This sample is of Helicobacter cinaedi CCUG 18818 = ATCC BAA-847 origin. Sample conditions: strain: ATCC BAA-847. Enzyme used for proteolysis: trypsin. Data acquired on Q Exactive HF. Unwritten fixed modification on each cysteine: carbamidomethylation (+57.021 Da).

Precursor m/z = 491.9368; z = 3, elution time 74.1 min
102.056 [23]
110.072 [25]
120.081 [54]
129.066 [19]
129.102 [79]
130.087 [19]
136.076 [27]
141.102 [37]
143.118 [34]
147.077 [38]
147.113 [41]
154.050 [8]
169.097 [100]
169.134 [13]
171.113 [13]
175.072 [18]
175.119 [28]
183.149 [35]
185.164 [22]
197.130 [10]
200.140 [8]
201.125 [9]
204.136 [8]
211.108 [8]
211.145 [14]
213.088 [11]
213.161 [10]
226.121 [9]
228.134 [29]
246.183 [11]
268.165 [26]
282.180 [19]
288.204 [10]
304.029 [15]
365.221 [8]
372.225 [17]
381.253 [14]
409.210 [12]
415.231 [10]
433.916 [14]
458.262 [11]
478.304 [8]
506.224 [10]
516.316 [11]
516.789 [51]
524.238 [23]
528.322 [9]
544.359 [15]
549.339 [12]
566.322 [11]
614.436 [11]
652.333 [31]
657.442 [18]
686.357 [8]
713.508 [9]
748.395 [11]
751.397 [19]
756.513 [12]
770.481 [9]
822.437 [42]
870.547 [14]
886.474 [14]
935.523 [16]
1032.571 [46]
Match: SSPAVPIAVKDFDK [0.99]
Mass error: +0.7 ppm; Intensity explained: 46%; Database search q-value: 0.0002; Source protein: Phosphoribosylamine--glycine ligase (purD, A0AAI8QGD7); Residues: 346-359; Taxon: Helicobacter cinaedi; Residues the ladder does not order: P3-A4, F12-D13
Peak identities: imm. F at 120.08, y1-H2O at 129.10, y1-NH3 at 130.09, a2 at 147.08, y1 at 147.11, b2 at 175.07, internal-PAV at 268.17, internal-PIA at 282.18, internal-PAVP at 365.22, internal-AVPI at 381.25, y3 at 409.21, y12³⁺ at 433.92, internal-PAVPI at 478.30, y4-H2O at 506.22, y9²⁺ at 516.79, y4 at 524.24, internal-PAVPIA at 549.34, y10²⁺ at 566.32, y5 at 652.33, y6 at 751.40, y7 at 822.44, y8 at 935.52, y9 at 1032.57